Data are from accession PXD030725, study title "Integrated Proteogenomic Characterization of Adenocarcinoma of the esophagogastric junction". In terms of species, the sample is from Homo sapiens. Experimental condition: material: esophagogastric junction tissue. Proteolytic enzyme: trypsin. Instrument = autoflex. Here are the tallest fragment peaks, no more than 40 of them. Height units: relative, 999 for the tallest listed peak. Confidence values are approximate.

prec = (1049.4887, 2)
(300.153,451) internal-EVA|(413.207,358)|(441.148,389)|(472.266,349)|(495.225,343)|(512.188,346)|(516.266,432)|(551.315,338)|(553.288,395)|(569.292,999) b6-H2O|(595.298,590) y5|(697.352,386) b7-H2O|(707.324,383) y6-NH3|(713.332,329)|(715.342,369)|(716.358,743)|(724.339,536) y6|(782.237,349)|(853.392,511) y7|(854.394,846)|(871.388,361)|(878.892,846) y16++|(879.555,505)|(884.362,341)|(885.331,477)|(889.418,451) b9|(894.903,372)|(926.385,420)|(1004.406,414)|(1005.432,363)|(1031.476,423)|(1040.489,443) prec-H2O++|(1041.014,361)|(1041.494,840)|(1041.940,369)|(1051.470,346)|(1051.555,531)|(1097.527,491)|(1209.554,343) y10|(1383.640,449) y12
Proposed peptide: LEVASSQSSENLEEDAVYK
How sure: 0.90
Modifications: none | Calculated mass: 2096.9750 Da | Error: -5.8 ppm | Share of listed intensity explained: 34% | Source protein: Caspase-4 (CASP4, P49662) | Position in protein: 275-293 | Taxon: Homo sapiens | Cleavage: one end was not made by the enzyme